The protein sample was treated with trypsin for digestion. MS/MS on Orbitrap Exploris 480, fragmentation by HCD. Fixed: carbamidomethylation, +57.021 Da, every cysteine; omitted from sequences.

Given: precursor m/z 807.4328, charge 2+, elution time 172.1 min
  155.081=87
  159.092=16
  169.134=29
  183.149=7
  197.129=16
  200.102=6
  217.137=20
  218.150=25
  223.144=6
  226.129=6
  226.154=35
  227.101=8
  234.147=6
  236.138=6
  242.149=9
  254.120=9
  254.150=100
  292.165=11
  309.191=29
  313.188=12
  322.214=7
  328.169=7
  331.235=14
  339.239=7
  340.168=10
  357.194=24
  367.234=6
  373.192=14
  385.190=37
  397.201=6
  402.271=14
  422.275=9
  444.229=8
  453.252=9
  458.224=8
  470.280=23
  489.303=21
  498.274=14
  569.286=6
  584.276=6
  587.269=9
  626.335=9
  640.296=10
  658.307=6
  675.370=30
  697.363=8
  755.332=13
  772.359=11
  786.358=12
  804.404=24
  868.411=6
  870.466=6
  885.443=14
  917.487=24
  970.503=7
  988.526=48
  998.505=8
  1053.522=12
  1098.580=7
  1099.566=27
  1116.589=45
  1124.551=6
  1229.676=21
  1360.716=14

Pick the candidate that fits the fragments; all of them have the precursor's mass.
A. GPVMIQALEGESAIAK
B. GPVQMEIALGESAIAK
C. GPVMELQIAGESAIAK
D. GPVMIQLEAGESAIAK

Candidate A.

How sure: 0.99
Peak identities: [(155.081, "b2"), (169.134, "internal PV-CO"), (197.129, "internal PV"), (200.102, "internal QA"), (218.150, "y2"), (226.154, "a3"), (236.138, "b3-H2O"), (242.149, "internal IQ"), (254.150, "b3"), (313.188, "internal IQA"), (328.169, "internal PVM"), (331.235, "y3"), (357.194, "a4"), (373.192, "internal MIQ"), (385.190, "b4"), (402.271, "y4"), (444.229, "internal MIQA"), (470.280, "a5"), (489.303, "y5"), (498.274, "b5"), (626.335, "b6"), (675.370, "y7"), (697.363, "b7"), (804.404, "y8"), (917.487, "y9"), (988.526, "y10"), (1098.580, "y11-H2O"), (1099.566, "y11-NH3"), (1116.589, "y11"), (1229.676, "y12"), (1360.716, "y13")]